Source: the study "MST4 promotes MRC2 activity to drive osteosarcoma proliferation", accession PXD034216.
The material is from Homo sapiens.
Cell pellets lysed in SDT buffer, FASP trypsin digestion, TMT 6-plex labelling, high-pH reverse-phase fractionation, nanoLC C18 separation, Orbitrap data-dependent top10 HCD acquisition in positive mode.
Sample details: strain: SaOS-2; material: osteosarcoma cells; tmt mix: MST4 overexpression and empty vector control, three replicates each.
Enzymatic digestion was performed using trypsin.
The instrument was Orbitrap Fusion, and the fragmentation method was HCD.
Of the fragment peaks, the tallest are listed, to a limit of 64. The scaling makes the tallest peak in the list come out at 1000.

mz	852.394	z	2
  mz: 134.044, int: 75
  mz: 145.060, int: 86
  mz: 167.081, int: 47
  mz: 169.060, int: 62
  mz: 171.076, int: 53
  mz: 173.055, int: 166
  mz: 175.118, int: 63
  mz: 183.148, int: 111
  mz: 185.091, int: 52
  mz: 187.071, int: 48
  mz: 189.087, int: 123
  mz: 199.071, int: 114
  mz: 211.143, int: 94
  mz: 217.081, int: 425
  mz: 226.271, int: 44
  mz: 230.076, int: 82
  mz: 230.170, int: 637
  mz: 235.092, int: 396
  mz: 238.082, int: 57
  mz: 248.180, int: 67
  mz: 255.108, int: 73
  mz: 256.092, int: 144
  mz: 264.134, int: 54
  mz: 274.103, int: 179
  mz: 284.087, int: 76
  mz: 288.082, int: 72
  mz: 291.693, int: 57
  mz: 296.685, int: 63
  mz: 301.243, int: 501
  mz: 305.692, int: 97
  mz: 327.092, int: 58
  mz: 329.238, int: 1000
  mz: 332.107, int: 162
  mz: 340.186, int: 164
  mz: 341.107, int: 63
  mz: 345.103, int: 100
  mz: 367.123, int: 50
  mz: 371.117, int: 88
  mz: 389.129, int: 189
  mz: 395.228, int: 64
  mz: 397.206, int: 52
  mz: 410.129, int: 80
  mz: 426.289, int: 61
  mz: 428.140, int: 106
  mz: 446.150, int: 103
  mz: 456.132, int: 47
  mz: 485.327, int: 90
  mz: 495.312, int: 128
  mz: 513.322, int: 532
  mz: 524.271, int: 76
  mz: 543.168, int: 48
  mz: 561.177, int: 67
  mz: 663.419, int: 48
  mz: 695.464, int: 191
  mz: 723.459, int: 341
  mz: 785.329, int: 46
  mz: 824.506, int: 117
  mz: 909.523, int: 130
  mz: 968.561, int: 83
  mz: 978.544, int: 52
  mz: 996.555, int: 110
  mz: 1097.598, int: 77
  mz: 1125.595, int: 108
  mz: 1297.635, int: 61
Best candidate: [TMT6plex]-VPSPLEGSEGDGDTD (99%)
Modifications: a TMT 6/10/11-plex tag on the N-terminus
Formula: C67[13C]4H111N16[15N]O31
Calculated monoisotopic mass: 1702.7736 Da
Matched intensity: 80%
Cleavages seen: 10 of 14
Species: Homo sapiens
Measured neutral mass: 1702.773 Da
Stretches of unproven order: P4-L5, E6-G7, G10-D11, G12-D13
Peak labels:
  329.24 b1+
  230.17 whole tag
  513.32 b3+
  301.24 a1+
  217.08 y2-H2O+
  235.09 y2+
  723.46 b5+
  695.46 a5+
  389.13 y4-H2O+
  274.10 EGS internal
  173.06 GD internal
  340.19 PLE internal
  332.11 y3-H2O+
  256.09 EGS-H2O internal
  909.52 b7+
  495.31 b3-H2O+
  183.15 PL-CO internal
  996.56 b8+
  1125.60 b9+
  345.10 GDGD internal
  211.14 PL internal
  485.33 a3+
  145.06 GS internal
  968.56 a8+
  230.08 GDG internal
  1097.60 a9+
  524.27 PSPLE internal
  134.04 y1+
  288.08 DGD internal
  561.18 y6-H2O+
  395.23 PSPL internal
  169.06 EG-H2O internal
  426.29 b2+
  1297.64 b11+
  397.21 PLEG internal
  978.54 b8-H2O+
  185.09 PS internal
  187.07 EG internal
  167.08 PS-H2O internal